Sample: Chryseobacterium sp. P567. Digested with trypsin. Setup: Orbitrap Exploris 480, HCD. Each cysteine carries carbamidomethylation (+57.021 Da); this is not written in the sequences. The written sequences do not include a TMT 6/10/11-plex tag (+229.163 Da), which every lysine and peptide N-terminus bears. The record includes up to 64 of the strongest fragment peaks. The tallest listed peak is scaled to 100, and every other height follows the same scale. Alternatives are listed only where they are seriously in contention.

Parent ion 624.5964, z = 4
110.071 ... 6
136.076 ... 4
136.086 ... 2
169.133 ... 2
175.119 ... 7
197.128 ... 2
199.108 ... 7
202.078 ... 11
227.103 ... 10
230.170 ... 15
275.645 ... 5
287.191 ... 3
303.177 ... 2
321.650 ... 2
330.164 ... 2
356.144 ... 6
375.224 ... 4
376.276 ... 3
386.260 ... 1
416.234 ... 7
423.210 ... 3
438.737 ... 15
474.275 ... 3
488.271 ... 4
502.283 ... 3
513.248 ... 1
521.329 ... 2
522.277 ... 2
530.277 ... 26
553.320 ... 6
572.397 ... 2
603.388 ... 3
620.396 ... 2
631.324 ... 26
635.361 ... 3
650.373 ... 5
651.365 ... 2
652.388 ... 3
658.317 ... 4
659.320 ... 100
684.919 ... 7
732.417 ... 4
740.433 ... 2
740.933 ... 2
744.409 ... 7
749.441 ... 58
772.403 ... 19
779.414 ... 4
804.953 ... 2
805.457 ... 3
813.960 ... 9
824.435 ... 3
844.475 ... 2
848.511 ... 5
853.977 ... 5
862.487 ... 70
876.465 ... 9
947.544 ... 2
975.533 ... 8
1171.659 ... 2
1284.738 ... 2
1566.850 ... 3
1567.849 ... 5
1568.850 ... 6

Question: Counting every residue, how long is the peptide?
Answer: Number of residues: 17.

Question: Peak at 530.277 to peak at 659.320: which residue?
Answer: The residue mass of glutamate (E) is 129.043, which matches the gap of 129.043.

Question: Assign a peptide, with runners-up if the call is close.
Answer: GENEIPEEYKVPVIHQR - confident

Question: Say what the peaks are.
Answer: [(110.071, "Imm-H"), (136.076, "Imm-Y"), (169.133, "internal-VP-CO"), (175.119, "y1+"), (197.128, "internal-VP"), (199.108, "internal-PE-CO"), (227.103, "internal-PE"), (230.170, "cleaved tag"), (287.191, "b1+"), (303.177, "y2+"), (356.144, "internal-PEE"), (375.224, "y6++"), (416.234, "b2+"), (423.210, "y3-NH3+"), (502.283, "a3+"), (513.248, "b3-NH3+"), (521.329, "internal-YK"), (530.277, "b3+"), (553.320, "y4+"), (603.388, "y8++"), (620.396, "internal-YKV"), (631.324, "a4+"), (635.361, "y5-NH3+"), (650.373, "internal-EYK"), (652.388, "y5+"), (659.320, "b4+"), (684.919, "y9++"), (732.417, "y6-NH3+"), (740.433, "y10-H2O++"), (740.933, "y10-NH3++"), (744.409, "a5+"), (749.441, "y6+"), (772.403, "b5+"), (779.414, "internal-EEYK"), (804.953, "y11-H2O++"), (805.457, "y11-H2O++ iso1"), (813.960, "y11++"), (824.435, "b10++"), (848.511, "y7+"), (853.977, "y12-NH3++"), (862.487, "y12++"), (876.465, "internal-PEEYK"), (975.533, "internal-PEEYKV")]

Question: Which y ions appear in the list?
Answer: y1, y2, y4, y5, y6, y7, y8, y9, y11 and y12.

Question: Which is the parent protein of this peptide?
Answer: NADP-dependent glyceraldehyde-3-phosphate dehydrogenase (EU348_10230, A0A411DMF2, Chryseobacterium indologenes), residues 16 to 32.

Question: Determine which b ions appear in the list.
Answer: b1, b2, b3, b4, b5 and b10.

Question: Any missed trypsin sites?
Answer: The number of missed sites is 1: after K10.